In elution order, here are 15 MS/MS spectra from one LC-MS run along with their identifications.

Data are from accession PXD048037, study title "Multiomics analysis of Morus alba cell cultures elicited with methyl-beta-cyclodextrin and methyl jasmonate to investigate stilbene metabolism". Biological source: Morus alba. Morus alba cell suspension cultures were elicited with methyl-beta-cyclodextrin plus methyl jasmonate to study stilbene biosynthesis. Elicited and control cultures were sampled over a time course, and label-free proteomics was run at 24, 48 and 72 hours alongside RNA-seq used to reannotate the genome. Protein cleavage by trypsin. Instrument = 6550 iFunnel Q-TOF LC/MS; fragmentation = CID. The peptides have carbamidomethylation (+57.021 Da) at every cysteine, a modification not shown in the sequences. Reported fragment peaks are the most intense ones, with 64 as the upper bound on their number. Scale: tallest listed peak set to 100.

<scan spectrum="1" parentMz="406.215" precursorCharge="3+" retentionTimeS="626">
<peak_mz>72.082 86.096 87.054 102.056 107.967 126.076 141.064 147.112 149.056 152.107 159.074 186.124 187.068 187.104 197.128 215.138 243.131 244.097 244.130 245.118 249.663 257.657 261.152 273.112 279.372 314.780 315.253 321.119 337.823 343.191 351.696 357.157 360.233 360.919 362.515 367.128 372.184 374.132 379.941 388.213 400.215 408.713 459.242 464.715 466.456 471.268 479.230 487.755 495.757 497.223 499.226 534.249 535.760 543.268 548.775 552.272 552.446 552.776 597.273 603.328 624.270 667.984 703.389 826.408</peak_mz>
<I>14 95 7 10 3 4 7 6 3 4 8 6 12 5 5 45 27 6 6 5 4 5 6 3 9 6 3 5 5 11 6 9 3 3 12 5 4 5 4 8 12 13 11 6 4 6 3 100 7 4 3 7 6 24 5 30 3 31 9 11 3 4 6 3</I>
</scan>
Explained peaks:
- 487.76: y9++
- 86.10: immonium L/I
- 215.14: a2
- 552.78: y10++ isotope
- 552.27: y10++
- 243.13: b2
- 543.27: y10-H2O++
- 72.08: immonium V
- 408.71: y7++
- 400.22: prec-H2O+++
- 187.07: internal-EG
- 603.33: y5
- 343.19: y6-NH3++
- 459.24: y8++
- 102.06: immonium E
- 597.27: b6-NH3
- 159.07: internal-GT
- 87.05: immonium N
- 141.06: internal-GT-H2O
- 471.27: y4-NH3
- 351.70: y6++
- 186.12: internal-GK
- 152.11: y2++
- 497.22: b5-H2O
- 372.18: internal-GTNV
- 360.23: y3
- 479.23: y9-NH3++
ID: LEGTNVDQGKR
Confidence: almost certain, 99%
Lower-ranked matches: n/a
Modified residues: none
Order not fixed by the main ion series: D7-Q8, K10-R11

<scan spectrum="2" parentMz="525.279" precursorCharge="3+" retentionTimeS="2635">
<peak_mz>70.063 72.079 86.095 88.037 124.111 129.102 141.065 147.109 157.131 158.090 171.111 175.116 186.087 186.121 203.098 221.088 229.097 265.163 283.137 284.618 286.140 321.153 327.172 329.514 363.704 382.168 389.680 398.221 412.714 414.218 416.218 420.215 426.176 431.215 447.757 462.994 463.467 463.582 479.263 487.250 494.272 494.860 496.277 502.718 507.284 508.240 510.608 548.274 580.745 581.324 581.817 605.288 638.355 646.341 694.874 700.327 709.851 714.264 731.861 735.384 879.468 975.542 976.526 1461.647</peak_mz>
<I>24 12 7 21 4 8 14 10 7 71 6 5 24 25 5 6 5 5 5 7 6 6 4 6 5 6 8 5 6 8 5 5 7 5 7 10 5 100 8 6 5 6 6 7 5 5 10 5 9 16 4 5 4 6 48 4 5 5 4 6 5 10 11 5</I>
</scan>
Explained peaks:
- 463.58: y13+++
- 158.09: a2
- 694.87: y13++
- 186.09: b2
- 70.06: immonium P
- 72.08: immonium V
- 975.54: y9
- 414.22: internal-PMGK
- 479.26: y9-H2O++
- 86.10: immonium L/I
- 321.15: y2-NH3
- 646.34: y12++
- 548.27: y5-NH3
- 175.12: y1
- 283.14: b3
- 494.27: y4
ID: NAPMGKPEIAAGVYR
Confidence: highly likely, 90%
Lower-ranked matches: n/a
Modified residues: none
Order not fixed by the main ion series: N1-A2, M4-K6, P7-A11, G12-Y14

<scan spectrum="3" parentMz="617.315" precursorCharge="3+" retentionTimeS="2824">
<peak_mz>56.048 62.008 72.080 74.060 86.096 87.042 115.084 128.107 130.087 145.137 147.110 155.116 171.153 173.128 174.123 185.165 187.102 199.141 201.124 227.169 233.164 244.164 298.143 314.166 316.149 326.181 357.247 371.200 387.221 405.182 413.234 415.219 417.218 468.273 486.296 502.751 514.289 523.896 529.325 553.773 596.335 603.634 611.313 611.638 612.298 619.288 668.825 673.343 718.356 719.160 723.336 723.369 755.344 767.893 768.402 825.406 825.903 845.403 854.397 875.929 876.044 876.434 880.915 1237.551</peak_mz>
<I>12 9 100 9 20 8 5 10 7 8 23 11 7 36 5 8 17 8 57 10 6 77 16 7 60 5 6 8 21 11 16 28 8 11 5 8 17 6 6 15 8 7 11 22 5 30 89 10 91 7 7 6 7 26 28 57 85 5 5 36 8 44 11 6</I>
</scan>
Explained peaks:
- 72.08: immonium V
- 718.36: y12++
- 668.83: y11++
- 825.90: y14++ isotope
- 316.15: b3
- 825.41: y14++
- 201.12: b2
- 876.43: y15++ isotope
- 173.13: a2
- 875.93: y15++
- 619.29: y10++
- 415.22: b4
- 767.89: y13++
- 611.64: prec-NH3+++
- 387.22: a4
- 514.29: b5
- 298.14: b3-H2O
- 553.77: y9++
- 611.31: prec-H2O+++
- 468.27: y4-NH3
- 74.06: immonium T
- 486.30: a5
ID: VTDVVVMYDQNTGRPR
Confidence: highly likely, 90%
Lower-ranked matches: n/a
Modified residues: none
Order not fixed by the main ion series: Y8-R16

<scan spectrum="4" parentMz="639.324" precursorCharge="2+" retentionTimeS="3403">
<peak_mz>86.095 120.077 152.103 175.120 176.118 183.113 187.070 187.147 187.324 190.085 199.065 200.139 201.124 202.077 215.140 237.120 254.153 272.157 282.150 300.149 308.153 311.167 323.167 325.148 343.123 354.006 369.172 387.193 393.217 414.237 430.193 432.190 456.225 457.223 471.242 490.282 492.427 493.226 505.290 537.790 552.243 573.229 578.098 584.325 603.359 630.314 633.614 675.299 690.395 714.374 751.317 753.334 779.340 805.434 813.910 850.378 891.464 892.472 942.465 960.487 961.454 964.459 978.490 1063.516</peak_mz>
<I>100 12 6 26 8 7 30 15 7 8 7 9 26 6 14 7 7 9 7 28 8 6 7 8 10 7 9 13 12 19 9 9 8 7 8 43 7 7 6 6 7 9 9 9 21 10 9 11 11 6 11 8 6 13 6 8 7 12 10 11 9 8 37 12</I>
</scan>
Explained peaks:
- 86.10: immonium L/I
- 490.28: y4
- 978.49: y9
- 187.07: b2
- 300.15: b3
- 201.12: internal-IS
- 175.12: y1
- 603.36: y5
- 387.19: b4
- 393.22: y3
- 675.30: b7
- 690.40: y6
- 960.49: y9-H2O
- 630.31: prec-H2O++
- 369.17: b4-H2O
- 272.16: a3
- 891.46: y8
- 183.11: internal-IS-H2O
- 537.79: y10-NH3++
ID: DAISSNSIPAFR
Confidence: highly likely, 90%
Lower-ranked matches: n/a
Modified residues: none
Order not fixed by the main ion series: D1-A2, S5-N6, A10-F11

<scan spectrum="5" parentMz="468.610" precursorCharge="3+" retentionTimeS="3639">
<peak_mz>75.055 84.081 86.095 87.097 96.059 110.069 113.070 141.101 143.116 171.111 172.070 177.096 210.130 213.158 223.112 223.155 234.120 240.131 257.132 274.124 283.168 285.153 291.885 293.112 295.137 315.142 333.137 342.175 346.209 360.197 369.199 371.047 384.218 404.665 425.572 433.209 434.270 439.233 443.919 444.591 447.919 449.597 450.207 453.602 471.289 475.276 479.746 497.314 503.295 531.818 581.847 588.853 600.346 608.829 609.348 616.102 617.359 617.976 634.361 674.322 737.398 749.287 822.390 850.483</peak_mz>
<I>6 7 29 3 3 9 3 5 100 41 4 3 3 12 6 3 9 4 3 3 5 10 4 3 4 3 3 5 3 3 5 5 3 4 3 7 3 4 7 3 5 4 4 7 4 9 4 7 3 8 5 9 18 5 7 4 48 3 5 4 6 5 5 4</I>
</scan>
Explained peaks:
- 143.12: a2
- 617.36: y11++
- 171.11: b2
- 86.10: immonium L/I
- 600.35: y5
- 213.16: internal-IV
- 285.15: internal-LGN
- 588.85: y10++
- 110.07: immonium H
- 475.28: y8++
- 531.82: y9++
- 737.40: y6
- 342.18: b4
- 369.20: y6++
- 608.83: y11-NH3++
- 850.48: y7
- 449.60: y12+++
- 172.07: internal-GN
- 87.10: immonium L/I isotope
- 384.22: internal-GNIV
- 360.20: y6-H2O++
- 503.30: y4
ID: GLGNIVLHPSLQR
Confidence: almost certain, 99%
Lower-ranked matches: n/a
Modified residues: none
Order not fixed by the main ion series: S10-R13

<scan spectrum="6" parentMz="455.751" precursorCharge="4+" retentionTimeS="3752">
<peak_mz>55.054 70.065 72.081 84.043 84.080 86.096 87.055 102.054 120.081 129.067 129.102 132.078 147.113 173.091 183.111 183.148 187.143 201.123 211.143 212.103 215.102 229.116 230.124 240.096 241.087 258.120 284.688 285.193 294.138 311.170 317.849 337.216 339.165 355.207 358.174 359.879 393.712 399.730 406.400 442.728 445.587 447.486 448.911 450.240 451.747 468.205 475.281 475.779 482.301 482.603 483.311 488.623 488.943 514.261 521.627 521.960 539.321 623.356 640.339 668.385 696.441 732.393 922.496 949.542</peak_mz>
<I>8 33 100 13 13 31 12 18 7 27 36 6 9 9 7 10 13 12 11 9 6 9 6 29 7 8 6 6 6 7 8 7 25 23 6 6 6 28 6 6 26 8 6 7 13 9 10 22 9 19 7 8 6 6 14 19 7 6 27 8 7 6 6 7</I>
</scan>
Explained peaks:
- 72.08: immonium V
- 129.10: y1-H2O
- 70.07: immonium P
- 86.10: immonium L/I
- 240.10: b2-H2O
- 640.34: y6
- 445.59: y12+++
- 339.17: b3-H2O
- 355.21: y3
- 521.96: y14+++ isotope
- 102.05: a1
- 521.63: y14+++
- 84.04: immonium E-H2O
- 84.08: immonium K-NH3
- 201.12: y2-NH3
- 211.14: internal-PI
- 475.28: y9++
- 183.15: internal-PI-CO
- 147.11: y1
- 468.21: b4-H2O
- 229.12: internal-VE
- 258.12: internal-AW
- 539.32: y10++
- 949.54: y9
- 732.39: y13++
- 215.10: internal-VD
- 623.36: y11-H2O++
- 359.88: y10+++
ID: EQVEAWKPIVDAVHAK
Confidence: almost certain, 99%
Lower-ranked matches: n/a
Modified residues: none
Order not fixed by the main ion series: E1-Q2, A5-W6, P8-V10, D11-V13, H14-A15

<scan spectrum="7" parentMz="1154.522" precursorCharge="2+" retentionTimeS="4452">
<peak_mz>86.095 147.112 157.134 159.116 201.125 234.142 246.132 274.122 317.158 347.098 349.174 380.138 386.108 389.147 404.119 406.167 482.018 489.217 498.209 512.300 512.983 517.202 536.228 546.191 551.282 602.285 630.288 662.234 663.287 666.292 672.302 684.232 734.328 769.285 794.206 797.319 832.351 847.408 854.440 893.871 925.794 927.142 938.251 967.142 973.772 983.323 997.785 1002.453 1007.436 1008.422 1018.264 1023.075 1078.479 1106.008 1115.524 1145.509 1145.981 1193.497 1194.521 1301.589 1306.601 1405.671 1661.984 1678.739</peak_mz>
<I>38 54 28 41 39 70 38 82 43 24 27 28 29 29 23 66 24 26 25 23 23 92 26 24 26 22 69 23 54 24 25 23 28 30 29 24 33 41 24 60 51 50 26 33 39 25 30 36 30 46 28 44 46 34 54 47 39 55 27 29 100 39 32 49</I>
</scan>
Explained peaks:
- 1306.60: y12
- 517.20: b4
- 274.12: b2
- 234.14: y2
- 630.29: b5
- 1193.50: y11
- 663.29: y6
- 147.11: y1
- 1115.52: b10
- 1678.74: y16
- 1145.51: prec-H2O++
- 1078.48: y10
- 847.41: y8
- 1405.67: y13
- 86.10: immonium L/I
- 1002.45: b9
- 832.35: b7
- 1007.44: y9
- 1301.59: b12
- 389.15: b3
- 734.33: y7
- 349.17: y3
- 347.10: internal-DAC
- 404.12: internal-CDQ
ID: LCDQISDAVLDACLAQDADSK
Confidence: almost certain, 99%
Lower-ranked matches: n/a
Modified residues: only the fixed ones
Order not fixed by the main ion series: L1-C2, S6-D7, Q16-A18

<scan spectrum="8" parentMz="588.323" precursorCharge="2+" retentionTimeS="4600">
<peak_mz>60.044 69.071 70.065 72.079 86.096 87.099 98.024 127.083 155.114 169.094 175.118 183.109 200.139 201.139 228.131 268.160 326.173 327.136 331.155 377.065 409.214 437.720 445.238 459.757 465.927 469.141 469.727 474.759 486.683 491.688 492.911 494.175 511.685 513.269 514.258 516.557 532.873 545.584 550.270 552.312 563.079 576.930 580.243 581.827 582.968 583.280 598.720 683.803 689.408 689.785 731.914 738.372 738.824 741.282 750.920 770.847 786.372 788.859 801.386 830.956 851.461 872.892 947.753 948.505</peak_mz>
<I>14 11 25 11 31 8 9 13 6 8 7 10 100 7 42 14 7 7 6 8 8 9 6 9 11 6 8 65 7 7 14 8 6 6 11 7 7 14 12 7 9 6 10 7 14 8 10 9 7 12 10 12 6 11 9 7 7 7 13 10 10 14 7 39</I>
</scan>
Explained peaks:
- 200.14: a2
- 474.76: y8++
- 228.13: b2
- 948.51: y8
- 86.10: immonium L/I
- 70.07: immonium P
- 60.04: immonium S
- 738.37: y6
- 851.46: y7
- 409.21: y3
- 87.10: immonium L/I isotope
- 175.12: y1
ID: NLPIDITFSR
Confidence: almost certain, 98%
Lower-ranked matches: n/a
Modified residues: none
Order not fixed by the main ion series: N1-L2, D5-T7, F8-S9

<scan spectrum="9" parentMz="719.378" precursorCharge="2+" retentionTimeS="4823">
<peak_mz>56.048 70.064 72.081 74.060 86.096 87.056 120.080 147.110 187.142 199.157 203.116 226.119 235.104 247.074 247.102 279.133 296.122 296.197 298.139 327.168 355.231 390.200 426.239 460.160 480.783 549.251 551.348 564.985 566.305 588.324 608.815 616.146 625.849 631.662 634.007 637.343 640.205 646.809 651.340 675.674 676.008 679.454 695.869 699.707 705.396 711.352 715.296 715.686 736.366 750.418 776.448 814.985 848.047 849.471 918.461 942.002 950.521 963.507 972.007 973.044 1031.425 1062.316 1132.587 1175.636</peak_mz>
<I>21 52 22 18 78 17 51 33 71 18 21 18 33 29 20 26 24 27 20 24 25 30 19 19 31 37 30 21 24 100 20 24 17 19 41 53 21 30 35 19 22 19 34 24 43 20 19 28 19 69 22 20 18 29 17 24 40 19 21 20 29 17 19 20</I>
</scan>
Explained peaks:
- 588.32: y10++
- 750.42: y6
- 70.06: immonium P
- 120.08: immonium F
- 651.34: y5
- 235.10: a2
- 849.47: y7
- 72.08: immonium V
- 1175.64: y10
- 74.06: immonium T
ID: FDPTQVVDVYVR
Confidence: highly likely, 90%
Lower-ranked matches: n/a
Modified residues: none
Order not fixed by the main ion series: F1-D2, P3-Q5, D8-R12

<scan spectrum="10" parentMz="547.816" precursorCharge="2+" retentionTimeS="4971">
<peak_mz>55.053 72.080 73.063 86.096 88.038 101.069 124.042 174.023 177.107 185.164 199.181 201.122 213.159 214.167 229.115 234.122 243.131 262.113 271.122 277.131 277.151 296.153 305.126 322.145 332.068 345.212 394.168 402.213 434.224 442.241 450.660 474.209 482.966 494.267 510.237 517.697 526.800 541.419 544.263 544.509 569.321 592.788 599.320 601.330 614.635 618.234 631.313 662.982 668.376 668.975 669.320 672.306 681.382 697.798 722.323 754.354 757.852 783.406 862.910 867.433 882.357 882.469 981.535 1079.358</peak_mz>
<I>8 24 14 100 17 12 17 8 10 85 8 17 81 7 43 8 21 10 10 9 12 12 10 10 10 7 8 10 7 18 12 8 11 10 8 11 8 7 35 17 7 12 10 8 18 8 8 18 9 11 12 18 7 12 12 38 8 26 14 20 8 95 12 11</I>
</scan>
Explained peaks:
- 86.10: immonium L/I
- 882.47: y7
- 185.16: a2
- 213.16: b2
- 783.41: y6
- 72.08: immonium V
- 88.04: immonium D
- 277.15: y2-NH3
- 981.54: y8
- 668.38: y5
ID: LVVDNFLFK
Confidence: almost certain, 98%
Lower-ranked matches: n/a
Modified residues: none
Order not fixed by the main ion series: N5-K9

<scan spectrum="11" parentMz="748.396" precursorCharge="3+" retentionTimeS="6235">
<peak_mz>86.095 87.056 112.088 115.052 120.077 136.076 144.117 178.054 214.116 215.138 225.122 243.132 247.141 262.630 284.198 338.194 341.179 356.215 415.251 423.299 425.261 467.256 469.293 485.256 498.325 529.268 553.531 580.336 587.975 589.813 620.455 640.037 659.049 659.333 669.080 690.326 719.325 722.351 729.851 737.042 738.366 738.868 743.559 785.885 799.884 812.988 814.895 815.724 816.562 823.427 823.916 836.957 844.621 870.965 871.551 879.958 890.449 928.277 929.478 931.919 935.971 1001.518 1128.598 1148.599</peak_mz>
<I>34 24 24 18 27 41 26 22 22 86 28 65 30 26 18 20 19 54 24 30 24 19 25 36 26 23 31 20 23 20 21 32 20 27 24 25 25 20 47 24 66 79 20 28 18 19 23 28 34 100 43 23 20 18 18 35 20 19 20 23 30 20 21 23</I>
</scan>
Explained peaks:
- 823.43: y14++
- 215.14: a2
- 738.87: y12++ isotope
- 738.37: y12++
- 243.13: b2
- 356.22: b3
- 729.85: y12-NH3++
- 136.08: immonium Y
- 485.26: b4
- 879.96: y15++
- 86.10: immonium L/I
- 935.97: y16-NH3++
- 225.12: b2-H2O
- 785.89: y13-H2O++
- 87.06: immonium N
- 425.26: y3
- 814.90: y14-NH3++
- 1148.60: y9
- 580.34: b5-H2O
- 467.26: b4-H2O
- 284.20: internal-LGL
- 870.97: y15-H2O++
ID: EILELGLPDDGYNYLLHLR
Confidence: highly likely, 90%
Lower-ranked matches: n/a
Modified residues: none
Order not fixed by the main ion series: E1-I2, G6-L7, P8-D10, G11-L16, H17-R19

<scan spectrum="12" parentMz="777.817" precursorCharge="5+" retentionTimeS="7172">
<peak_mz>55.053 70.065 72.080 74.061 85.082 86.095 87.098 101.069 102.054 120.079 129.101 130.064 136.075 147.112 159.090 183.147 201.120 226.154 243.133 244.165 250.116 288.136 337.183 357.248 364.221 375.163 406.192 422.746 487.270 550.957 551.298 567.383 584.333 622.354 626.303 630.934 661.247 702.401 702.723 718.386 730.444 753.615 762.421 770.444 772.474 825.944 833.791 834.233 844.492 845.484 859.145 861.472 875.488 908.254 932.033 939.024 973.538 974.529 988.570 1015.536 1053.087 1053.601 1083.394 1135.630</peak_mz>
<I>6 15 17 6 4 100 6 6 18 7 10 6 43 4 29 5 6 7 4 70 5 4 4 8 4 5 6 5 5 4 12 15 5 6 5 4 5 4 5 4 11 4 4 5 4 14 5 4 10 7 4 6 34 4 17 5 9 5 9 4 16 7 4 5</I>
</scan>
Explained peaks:
- 86.10: immonium L/I
- 244.17: y2
- 136.08: immonium Y
- 875.49: b16++
- 159.09: immonium W
- 102.05: immonium E
- 72.08: immonium V
- 932.03: b17++
- 1053.09: b19++
- 70.07: immonium P
- 567.38: y5
- 825.94: b15++
- 730.44: y6
- 844.49: y7
- 129.10: y1-H2O
- 973.54: y8
- 988.57: b18++
- 357.25: y3
- 226.15: y2-H2O
- 74.06: y1++
- 101.07: immonium Q
- 87.10: immonium L/I isotope
- 422.75: y7++
- 487.27: y8++
- 375.16: internal-NYP
- 147.11: y1
- 243.13: internal-LE
- 702.40: b19+++
- 288.14: internal-TW
ID: VPVLVHHDKPLAESQVILEYIDETWENYPILPK
Confidence: highly likely, 90%
Lower-ranked matches: n/a
Modified residues: none
Order not fixed by the main ion series: V1-Q15, Y20-W25, P29-I30

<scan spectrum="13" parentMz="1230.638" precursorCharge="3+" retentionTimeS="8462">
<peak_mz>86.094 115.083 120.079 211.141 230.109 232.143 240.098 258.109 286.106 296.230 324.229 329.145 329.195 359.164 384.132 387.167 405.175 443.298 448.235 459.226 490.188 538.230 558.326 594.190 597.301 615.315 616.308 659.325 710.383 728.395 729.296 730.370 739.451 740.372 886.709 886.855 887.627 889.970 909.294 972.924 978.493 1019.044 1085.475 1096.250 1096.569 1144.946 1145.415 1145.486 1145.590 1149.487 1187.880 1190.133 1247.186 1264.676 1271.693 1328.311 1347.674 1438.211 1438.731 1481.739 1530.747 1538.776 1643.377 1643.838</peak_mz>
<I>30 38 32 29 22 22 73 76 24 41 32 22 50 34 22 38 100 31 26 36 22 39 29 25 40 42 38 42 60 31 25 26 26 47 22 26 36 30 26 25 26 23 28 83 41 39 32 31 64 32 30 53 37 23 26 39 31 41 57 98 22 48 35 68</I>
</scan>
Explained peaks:
- 405.18: b3
- 1481.74: y28++
- 258.11: b2
- 240.10: b2-H2O
- 710.38: y6
- 1190.13: y23++
- 329.20: y3
- 615.32: b5
- 1438.21: y27++
- 597.30: b5-H2O
- 387.17: b3-H2O
- 1643.38: y31++
- 324.23: internal-PII
- 120.08: immonium F
- 728.40: b6
- 1347.67: y26-H2O++
- 86.09: immonium L/I
- 978.49: b8
- 232.14: y2
ID: EQFPIISYADFYQLAGVVAVEVTGGPEVPFHPGR
Confidence: highly likely, 90%
Lower-ranked matches: n/a
Modified residues: none
Order not fixed by the main ion series: E1-Q2, P4-I5, A9-F11, Y12-V28, P29-H31, G33-R34

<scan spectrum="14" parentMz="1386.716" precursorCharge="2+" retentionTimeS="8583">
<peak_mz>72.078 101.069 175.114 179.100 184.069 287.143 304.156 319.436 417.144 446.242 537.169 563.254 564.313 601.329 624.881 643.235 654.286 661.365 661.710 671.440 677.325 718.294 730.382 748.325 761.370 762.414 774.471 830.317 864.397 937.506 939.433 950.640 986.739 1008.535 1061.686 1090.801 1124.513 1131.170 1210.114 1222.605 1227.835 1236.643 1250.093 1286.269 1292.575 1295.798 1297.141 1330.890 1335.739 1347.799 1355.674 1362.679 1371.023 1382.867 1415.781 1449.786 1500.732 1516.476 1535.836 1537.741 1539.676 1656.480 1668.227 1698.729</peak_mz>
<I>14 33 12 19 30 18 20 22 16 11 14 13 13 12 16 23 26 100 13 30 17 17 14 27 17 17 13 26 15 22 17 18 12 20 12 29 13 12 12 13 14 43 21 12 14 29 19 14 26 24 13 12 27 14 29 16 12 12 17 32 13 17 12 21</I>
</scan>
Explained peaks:
- 661.37: y5
- 1236.64: y10
- 101.07: immonium Q
- 1335.74: y11
- 937.51: y7
- 1008.54: y8
- 304.16: y2
- 939.43: b8
- 1535.84: y13
- 417.14: b4-H2O
- 72.08: immonium V
- 564.31: y4
- 1124.51: b10
ID: FDDGPFFLGQLSLVDIAYIPFIER
Confidence: highly likely, 90%
Lower-ranked matches: n/a
Modified residues: none
Order not fixed by the main ion series: F1-L8, G9-Q10, S12-L13, D15-I16, Y18-I19, F21-I22, E23-R24

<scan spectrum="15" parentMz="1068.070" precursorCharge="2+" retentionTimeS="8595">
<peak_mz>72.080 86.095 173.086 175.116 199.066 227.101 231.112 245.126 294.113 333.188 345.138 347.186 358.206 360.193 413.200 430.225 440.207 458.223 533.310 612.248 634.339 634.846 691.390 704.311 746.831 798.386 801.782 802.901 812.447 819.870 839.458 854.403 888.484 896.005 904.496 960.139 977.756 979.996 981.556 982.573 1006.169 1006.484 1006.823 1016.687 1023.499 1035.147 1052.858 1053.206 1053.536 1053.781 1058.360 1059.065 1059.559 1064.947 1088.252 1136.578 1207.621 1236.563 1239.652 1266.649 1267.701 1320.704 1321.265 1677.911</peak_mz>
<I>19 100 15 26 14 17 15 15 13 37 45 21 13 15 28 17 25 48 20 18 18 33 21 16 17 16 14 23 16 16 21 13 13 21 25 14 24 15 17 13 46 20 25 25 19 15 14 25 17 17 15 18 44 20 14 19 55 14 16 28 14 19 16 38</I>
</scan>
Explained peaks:
- 86.10: immonium L/I
- 1207.62: y11
- 458.22: b4
- 345.14: b3
- 1059.56: prec-NH3++
- 1677.91: y15
- 333.19: y3
- 175.12: y1
- 440.21: b4-H2O
- 896.01: y16++
- 839.46: y15++
- 1006.48: y9-NH3
- 533.31: y5
- 1320.70: y12
- 1136.58: y10
- 72.08: immonium V
- 1023.50: y9
- 1059.07: prec-H2O++
- 981.56: b9-H2O
- 430.23: a4
- 798.39: b7-NH3
- 245.13: internal-PF
ID: QTDLPFLLAIEDVFSITGR
Confidence: almost certain, 99%
Lower-ranked matches: n/a
Modified residues: none
Order not fixed by the main ion series: Q1-D3, P5-L7, E11-F14, S15-I16, T17-G18